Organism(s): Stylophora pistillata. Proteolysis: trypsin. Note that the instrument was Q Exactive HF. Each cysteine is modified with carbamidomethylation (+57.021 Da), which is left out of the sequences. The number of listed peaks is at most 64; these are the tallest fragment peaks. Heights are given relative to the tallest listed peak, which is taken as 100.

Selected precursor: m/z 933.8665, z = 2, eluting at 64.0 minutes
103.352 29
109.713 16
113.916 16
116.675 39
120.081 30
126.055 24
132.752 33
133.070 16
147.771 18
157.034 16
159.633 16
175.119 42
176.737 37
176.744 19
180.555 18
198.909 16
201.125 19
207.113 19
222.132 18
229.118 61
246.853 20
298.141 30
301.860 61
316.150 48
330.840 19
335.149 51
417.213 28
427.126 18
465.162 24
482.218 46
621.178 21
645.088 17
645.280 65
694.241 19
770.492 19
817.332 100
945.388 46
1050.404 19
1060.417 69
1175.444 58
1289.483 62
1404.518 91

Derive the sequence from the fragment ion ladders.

For the precursor at m/z 933.8665 in charge state 2+, the neutral mass is 1865.718 Da.

y series, reading in from the C-terminus, initial value water plus a proton (19.018):
y1 175.119: +156.101 = R
y2 335.149: +160.030 = C(+57.02)
y3 482.218: +147.069 = F
y4 645.280: +163.062 = Y
y6 817.332: +172.052 = possibly D + G (order not shown)
y7 945.388: +128.056 = Q
y8 1060.417: +115.029 = D
y9 1175.444: +115.027 = D
y10 1289.483: +114.039 = N
y11 1404.518: +115.035 = D
Whole peptide (MH+) minus the last y ion: 462.21 = a gap that this step does not resolve

b series, reading in from the N-terminus, initial value a proton (1.007):
b2 229.118: +228.111 = possibly D + L/I, or E + V, or M + P (order not shown)
b3 316.150: +87.032 = S
b ion 1050.404: +734.254 = a gap that this step does not resolve

The complement of y 1404.518 lies 147.07 from b 316.150: F

So far the sequence reads <gap 228.111>SFDNDDQ<gap 172.052>YFCR, with masses in place of the unread parts.

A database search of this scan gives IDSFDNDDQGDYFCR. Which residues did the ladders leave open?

228.111 Da is ID, whose residues add up to 228.111.
172.052 Da is GD, whose residues add up to 172.048.
Peptide mass: 1865.716 Da (calculated).

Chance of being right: 0.99
Marked peaks: 175.119 -> y_1 | 335.149 -> y_2 | 482.218 -> y_3 | 645.280 -> y_4 | 817.332 -> y_6 | 945.388 -> y_7 | 1060.417 -> y_8 | 1175.444 -> y_9 | 1289.483 -> y_10 | 1404.518 -> y_11 | 229.118 -> b_2 | 316.150 -> b_3 | 1050.404 -> b_9 | 694.241 -> y_11-NH3^2 | 298.141 -> b_3-H2O | 201.125 -> a_2 | 465.162 -> internal DSFD | 120.081 -> Imm-F